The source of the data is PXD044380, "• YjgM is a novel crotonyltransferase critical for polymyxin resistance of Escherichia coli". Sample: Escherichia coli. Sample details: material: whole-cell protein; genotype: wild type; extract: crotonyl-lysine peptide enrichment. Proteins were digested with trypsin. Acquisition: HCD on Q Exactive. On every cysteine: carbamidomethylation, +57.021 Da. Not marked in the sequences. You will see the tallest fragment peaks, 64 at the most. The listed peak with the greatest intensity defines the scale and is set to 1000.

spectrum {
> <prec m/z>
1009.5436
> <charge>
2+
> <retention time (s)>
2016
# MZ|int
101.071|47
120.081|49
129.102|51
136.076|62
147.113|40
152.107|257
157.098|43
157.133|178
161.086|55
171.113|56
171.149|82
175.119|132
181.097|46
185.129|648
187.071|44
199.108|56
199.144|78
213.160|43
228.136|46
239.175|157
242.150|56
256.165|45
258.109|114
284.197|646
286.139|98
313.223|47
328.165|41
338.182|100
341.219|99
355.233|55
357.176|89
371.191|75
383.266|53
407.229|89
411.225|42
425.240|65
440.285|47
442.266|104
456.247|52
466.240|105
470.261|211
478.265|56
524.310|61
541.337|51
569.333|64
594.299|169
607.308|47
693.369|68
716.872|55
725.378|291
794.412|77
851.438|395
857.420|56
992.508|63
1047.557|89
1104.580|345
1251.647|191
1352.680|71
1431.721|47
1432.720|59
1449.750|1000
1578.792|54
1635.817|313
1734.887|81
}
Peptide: ALVVGEPTFGK(cr)GTVQQYR, probability 99%
PTMs: crotonylation on K11
Mass error: +4.6 ppm
Explained intensity: 75%
Bonds covered: 15 of 17
Organism: Escherichia coli
Order not shown by the fragments: A1-L2, P7-T8
Explained peaks: 101.071: imm(Q); 120.081: imm(F); 129.102: internal VG-CO; 136.076: imm(Y); 157.098: internal VG; 157.133: a2; 171.113: internal PT-CO; 171.149: internal VV-CO; 175.119: y1; 181.097: internal PT-H2O; 185.129: b2; 187.071: internal GE; 199.108: internal PT; 199.144: internal VV; 213.160: internal LV; 228.136: internal VQ; 256.165: internal VVG; 284.197: b3; 286.139: internal VGE; 338.182: y2; 383.266: b4; 440.285: b5; 466.240: y3; 541.337: a6; 569.333: b6; 594.299: y4; 693.369: y5; 716.872: y12-NH3(2+); 725.378: y12(2+); 794.412: y6; 851.438: y7; 1047.557: y8; 1104.580: y9; 1251.647: y10; 1432.720: y12-NH3; 1449.750: y12; 1578.792: y13; 1635.817: y14; 1734.887: y15